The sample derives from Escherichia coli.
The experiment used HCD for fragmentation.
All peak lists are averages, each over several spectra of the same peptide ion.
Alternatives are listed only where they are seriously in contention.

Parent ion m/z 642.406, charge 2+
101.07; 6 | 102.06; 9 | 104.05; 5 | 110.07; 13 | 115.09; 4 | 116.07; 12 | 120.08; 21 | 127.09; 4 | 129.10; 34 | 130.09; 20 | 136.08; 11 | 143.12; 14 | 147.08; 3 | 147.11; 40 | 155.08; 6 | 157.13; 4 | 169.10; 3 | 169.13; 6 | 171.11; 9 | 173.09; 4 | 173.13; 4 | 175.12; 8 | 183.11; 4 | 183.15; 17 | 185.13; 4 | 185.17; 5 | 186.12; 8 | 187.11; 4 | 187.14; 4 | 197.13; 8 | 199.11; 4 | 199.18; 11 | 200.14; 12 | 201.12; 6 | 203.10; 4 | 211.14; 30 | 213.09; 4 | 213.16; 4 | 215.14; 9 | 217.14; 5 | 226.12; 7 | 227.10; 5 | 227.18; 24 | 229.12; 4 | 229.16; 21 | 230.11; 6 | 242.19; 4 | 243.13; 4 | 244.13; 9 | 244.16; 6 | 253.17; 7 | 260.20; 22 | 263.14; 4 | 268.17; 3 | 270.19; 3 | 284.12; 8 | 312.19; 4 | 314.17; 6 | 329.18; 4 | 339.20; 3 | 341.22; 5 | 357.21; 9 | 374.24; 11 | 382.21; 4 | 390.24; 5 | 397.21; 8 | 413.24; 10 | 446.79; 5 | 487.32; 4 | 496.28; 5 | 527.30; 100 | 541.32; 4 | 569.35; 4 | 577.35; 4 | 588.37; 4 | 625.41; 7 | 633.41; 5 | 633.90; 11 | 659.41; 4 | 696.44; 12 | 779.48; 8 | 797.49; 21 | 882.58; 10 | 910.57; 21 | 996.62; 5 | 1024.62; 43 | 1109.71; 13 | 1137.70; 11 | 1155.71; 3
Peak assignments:
ion	m/z
y1	147.11
y2	260.20
y3	374.24
y4	487.32
y5	588.37
y6	659.41
b2	270.19
b5	625.41
b6	696.44
b7	797.49
b8	910.57
b9	1024.62
b10	1137.70
b10^2	569.35
y1-H2O	129.10
y1-NH3	130.09
y2-H2O	242.19
y3-NH3	357.21
y10-NH3^2	577.35
b2-NH3	253.17
b3-NH3	382.21
b7-H2O	779.48
b7-H2O^2	390.24
b8-H2O^2	446.79
a8	882.58
a9	996.62
a10	1109.71
prec-H2O^2	633.41
prec-NH3^2	633.90
internal-TLN	329.18
internal-LNL	341.22
imm E	102.06
Plausible peptides:
#1 LRELLATLNLK: 0.99
Modifications: none | Calculated monoisotopic mass: 1282.7973 Da | Share of listed intensity explained: 41%